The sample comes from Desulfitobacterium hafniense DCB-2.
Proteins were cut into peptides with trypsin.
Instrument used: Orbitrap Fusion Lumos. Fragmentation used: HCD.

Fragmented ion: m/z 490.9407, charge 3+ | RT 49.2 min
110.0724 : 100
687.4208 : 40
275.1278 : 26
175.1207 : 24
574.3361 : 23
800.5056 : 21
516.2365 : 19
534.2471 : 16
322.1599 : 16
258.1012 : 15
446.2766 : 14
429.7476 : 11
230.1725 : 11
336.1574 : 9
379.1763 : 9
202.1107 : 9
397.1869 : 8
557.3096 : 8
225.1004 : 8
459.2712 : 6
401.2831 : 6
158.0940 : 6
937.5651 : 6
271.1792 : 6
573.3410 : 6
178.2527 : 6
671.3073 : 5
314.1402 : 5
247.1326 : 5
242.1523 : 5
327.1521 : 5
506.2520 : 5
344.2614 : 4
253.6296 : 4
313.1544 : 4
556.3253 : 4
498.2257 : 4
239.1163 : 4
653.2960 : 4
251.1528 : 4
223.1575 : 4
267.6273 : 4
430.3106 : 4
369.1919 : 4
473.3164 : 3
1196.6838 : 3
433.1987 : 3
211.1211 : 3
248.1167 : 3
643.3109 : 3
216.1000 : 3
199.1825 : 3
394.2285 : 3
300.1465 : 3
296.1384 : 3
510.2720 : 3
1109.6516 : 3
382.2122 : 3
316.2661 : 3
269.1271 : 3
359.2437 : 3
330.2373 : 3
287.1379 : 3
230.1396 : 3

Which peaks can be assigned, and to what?
175.1207	y_1
359.2437	y_3
446.2766	y_4
574.3361	y_5
687.4208	y_6
800.5056	y_7
937.5651	y_8
1109.6516	y_10
1196.6838	y_11
275.1278	b_2
433.1987	b_4
534.2471	b_5
267.6273	b_5(2+)
671.3073	b_6
336.1574	b_6(2+)
158.0940	y_1-NH3
271.1792	y_2-NH3
556.3253	y_5-H2O
557.3096	y_5-NH3
516.2365	b_5-H2O
653.2960	b_6-H2O
327.1521	b_6-H2O(2+)
247.1326	a_2
506.2520	a_5
643.3109	a_6
211.1211	TH-CO internal
216.1000	QS internal
223.1575	HL-CO internal
225.1004	HS internal
239.1163	TH internal
242.1523	LQ internal
251.1528	HL internal
269.1271	QSA-H2O internal
287.1379	QSA internal
296.1384	HSA internal
397.1869	HSAT internal
110.0724	H immonium

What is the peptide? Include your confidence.
HHSATHLLQSALR
Match probability: 0.99
Lower-ranked matches: -

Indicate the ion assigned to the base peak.
The ion H immonium gives the peak at m/z 110.0724; it corresponds to the immonium ion of histidine.

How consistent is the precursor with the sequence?
The calculated value is m/z 490.9357, and the resulting error is +10.3 ppm.

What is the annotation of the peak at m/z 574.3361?
The m/z 574.3361 peak is y_5, meaning the last 5 residues (QSALR), charge 1+.

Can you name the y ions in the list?
y1, y3, y4, y5, y6, y7, y8, y10 and y11.